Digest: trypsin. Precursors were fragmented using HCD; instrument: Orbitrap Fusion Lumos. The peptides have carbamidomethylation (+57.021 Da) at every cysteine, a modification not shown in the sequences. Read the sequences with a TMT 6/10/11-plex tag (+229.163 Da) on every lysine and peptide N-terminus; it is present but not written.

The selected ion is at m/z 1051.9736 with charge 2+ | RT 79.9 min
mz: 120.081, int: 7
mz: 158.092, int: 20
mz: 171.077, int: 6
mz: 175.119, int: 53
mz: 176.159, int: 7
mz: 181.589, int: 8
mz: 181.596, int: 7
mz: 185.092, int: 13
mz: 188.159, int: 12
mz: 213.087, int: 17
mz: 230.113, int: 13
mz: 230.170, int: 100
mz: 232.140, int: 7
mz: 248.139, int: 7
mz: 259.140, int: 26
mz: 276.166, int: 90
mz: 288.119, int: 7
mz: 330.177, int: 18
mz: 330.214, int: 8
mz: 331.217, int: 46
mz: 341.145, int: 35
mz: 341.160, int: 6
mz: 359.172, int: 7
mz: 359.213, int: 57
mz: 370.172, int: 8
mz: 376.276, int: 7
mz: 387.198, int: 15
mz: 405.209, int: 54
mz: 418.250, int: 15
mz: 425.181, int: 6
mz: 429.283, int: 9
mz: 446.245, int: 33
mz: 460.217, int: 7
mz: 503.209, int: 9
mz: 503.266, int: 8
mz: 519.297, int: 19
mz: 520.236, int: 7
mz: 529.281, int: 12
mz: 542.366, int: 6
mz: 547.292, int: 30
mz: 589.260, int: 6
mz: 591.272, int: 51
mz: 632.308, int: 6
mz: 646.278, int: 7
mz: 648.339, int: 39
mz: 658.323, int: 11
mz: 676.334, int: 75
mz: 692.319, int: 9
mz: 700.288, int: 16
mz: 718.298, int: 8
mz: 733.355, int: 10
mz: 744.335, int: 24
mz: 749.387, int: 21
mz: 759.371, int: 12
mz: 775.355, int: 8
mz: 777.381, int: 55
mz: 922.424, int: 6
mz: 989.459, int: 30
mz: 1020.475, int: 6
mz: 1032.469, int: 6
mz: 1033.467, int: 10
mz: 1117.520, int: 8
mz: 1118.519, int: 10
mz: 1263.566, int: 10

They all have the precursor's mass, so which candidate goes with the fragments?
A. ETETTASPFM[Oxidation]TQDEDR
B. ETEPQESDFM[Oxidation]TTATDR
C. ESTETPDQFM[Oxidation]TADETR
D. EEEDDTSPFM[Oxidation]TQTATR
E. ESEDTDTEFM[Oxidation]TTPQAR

C - ESTETPDQFM[Oxidation]TADETR.

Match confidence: firm, 99%
Assigned peaks:
175.119: y1
276.166: y2
405.209: y3
520.236: y4
591.272: y5
692.319: y6
359.213: b1
446.245: b2
547.292: b3
676.334: b4
777.381: b5
989.459: b7
1117.520: b8
158.092: y1-NH3
259.140: y2-NH3
387.198: y3-H2O
503.209: y4-NH3
775.355: y7-CH4SO
922.424: y8-CH4SO
529.281: b3-H2O
658.323: b4-H2O
759.371: b5-H2O
331.217: a1
418.250: a2
519.297: a3
648.339: a4
749.387: a5
185.092: internal PD-CO
213.087: internal PD
288.119: internal TAD
341.145: internal PDQ
120.081: imm(F)
230.170: cleaved tag
1118.519: b8 13C